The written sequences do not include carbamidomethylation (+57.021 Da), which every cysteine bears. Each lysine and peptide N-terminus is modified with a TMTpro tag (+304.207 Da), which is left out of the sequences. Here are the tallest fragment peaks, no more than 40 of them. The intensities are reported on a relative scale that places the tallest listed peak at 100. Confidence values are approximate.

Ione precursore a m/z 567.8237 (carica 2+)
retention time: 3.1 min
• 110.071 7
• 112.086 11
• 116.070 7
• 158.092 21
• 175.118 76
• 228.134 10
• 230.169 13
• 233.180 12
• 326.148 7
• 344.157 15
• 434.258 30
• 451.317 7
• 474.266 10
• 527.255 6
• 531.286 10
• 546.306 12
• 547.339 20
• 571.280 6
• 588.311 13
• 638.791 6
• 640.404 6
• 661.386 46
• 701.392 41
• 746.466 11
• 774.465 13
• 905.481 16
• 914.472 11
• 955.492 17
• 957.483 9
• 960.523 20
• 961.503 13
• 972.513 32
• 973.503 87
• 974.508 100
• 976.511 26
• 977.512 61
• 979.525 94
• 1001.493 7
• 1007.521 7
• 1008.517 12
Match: ELGGLGER (0.99)
Modified residues: only the fixed ones | Molecular formula: C42[13C]7H84N12[15N]2O16 | Calculated mass: 1133.6365 Da | Error: -3.2 ppm | Intensity explained: 38% | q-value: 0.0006 | Measured neutral mass: 1133.633 Da | Termini: one end was not made by the enzyme | Stretches of unproven order: G6-E7
Assigned peaks:
• 110.071 7 n/a
• 112.086 11 imm(R-NH3)
• 116.070 7 n/a
• 158.092 21 y1-NH3
• 175.118 76 y1
• 228.134 10 internal LGG
• 230.169 13 n/a
• 233.180 12 n/a
• 326.148 7 n/a
• 344.157 15 y3-NH3
• 434.258 30 b1
• 451.317 7 n/a
• 474.266 10 y4
• 527.255 6 n/a
• 531.286 10 y5
• 546.306 12 n/a
• 547.339 20 b2
• 571.280 6 y6-NH3
• 588.311 13 y6
• 638.791 6 n/a
• 640.404 6 n/a
• 661.386 46 b4
• 701.392 41 y7
• 746.466 11 a5
• 774.465 13 b5
• 905.481 16 n/a
• 914.472 11 n/a
• 955.492 17 n/a
• 957.483 9 n/a
• 960.523 20 b7
• 961.503 13 n/a
• 972.513 32 n/a
• 973.503 87 n/a
• 974.508 100 n/a
• 976.511 26 n/a
• 977.512 61 n/a
• 979.525 94 n/a
• 1001.493 7 n/a
• 1007.521 7 n/a
• 1008.517 12 n/a

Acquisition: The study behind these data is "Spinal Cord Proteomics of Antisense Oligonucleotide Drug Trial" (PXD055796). Sample source (organism): Homo sapiens. Recorded for this sample: run type: fraction series; material: spinal cord tissue; extract: high-pH reversed-phase peptide fraction; fraction: 55. Digestion enzyme: trypsin. Measured on Orbitrap Astral (HCD).